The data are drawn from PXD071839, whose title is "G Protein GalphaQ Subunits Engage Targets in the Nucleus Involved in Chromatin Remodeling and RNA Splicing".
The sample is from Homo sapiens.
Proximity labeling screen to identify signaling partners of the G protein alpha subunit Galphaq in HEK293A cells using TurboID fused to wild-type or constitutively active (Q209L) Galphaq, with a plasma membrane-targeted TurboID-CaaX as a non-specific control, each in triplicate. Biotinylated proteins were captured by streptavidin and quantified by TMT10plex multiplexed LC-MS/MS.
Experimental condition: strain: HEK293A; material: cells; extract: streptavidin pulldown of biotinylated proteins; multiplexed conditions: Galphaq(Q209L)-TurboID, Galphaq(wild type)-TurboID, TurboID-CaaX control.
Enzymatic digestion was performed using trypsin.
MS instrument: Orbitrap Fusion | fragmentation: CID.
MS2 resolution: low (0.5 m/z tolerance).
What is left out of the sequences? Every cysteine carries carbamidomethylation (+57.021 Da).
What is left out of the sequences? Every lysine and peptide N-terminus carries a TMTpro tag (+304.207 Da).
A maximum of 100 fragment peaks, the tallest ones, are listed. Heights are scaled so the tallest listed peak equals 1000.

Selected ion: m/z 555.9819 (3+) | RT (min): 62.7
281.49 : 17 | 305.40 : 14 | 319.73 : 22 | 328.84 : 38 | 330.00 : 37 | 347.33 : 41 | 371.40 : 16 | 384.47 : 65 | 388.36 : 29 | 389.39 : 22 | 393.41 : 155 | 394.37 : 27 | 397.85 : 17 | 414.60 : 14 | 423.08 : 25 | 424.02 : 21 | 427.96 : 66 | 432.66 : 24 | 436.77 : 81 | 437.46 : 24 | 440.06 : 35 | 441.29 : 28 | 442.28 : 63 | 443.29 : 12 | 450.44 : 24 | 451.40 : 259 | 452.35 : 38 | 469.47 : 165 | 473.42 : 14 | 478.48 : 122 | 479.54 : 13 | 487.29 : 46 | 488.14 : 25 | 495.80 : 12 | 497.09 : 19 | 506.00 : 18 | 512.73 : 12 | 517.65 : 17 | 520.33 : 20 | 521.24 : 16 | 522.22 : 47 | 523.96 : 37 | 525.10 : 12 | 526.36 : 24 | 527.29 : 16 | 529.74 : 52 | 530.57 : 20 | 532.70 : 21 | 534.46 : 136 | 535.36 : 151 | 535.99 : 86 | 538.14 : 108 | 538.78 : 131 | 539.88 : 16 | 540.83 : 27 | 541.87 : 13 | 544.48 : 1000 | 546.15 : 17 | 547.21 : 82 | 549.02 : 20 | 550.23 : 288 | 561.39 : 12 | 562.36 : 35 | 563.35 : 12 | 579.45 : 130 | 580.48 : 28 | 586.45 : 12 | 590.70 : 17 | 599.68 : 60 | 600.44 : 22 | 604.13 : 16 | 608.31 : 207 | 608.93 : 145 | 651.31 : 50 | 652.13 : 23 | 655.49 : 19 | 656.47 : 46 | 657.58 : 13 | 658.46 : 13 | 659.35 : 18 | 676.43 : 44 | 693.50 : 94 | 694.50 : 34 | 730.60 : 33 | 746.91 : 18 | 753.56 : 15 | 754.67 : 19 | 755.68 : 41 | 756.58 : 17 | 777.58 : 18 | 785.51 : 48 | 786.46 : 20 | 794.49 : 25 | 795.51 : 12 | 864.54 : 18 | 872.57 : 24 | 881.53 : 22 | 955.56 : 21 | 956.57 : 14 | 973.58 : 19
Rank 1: HLTESTNQK
Confidence in the match: 99%
Theoretical neutral mass: 1664.9343 Da
Mass error: -6.2 ppm
Bonds covered: 7 of 8
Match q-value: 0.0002
Protein match: CDK5 regulatory subunit-associated protein 2 (CDK5RAP2, Q96SN8)
Residues: 481-489
Protein's organism: Homo sapiens
Order taken from the database: L2-T3
Peak labels: b4²⁺ = 393.41 | b5²⁺ = 436.77 | b1 = 442.28 | b1 M+1 = 443.29 | y1 = 451.40 | y1 M+1 = 452.35 | b6-H2O²⁺ = 478.48 | b6²⁺ = 487.29 | b7-H2O²⁺ = 535.36 | b7²⁺ = 544.48 | precursor-H2O³⁺ = 550.23 | y2 = 579.45 | y2 M+1 = 580.48 | b8²⁺ = 608.31 | b3 = 656.47 | b3 M+1 = 657.58 | y3-NH3 = 676.43 | y3 = 693.50 | y3 M+1 = 694.50 | b4 = 785.51 | b4 M+1 = 786.46 | y4 = 794.49 | y4 M+1 = 795.51 | b5 = 872.57 | y5 = 881.53 | b6-H2O = 955.56 | b6-H2O M+1 = 956.57